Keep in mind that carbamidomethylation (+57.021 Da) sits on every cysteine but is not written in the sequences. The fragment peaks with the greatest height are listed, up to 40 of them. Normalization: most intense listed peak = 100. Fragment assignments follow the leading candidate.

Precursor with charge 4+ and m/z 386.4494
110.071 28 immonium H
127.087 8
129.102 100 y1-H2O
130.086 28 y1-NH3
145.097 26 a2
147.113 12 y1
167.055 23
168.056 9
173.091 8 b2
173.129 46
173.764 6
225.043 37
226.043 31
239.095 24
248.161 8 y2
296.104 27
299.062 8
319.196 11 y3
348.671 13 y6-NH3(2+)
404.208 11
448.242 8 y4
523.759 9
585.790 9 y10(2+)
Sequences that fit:
#1 ATSIKDVDQHEATK: very likely
Theoretical neutral mass: 1541.7686 Da; Error: -0.0 ppm; Bonds covered: 6 of 13; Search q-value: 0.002; Taxon: Caenorhabditis elegans; Observed mass: 1541.768 Da

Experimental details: Taxonomy: Caenorhabditis elegans. Recorded for this sample: material: whole animals, neuronal proteins labelled by TurboID; genotype: pkc-1(nj3) loss of function; pan-neuronal TurboID; time: young adult; extract: streptavidin-enriched proteins, total peptides. The proteins had been digested by trypsin. Acquisition details: instrument Q Exactive HF, fragmentation HCD.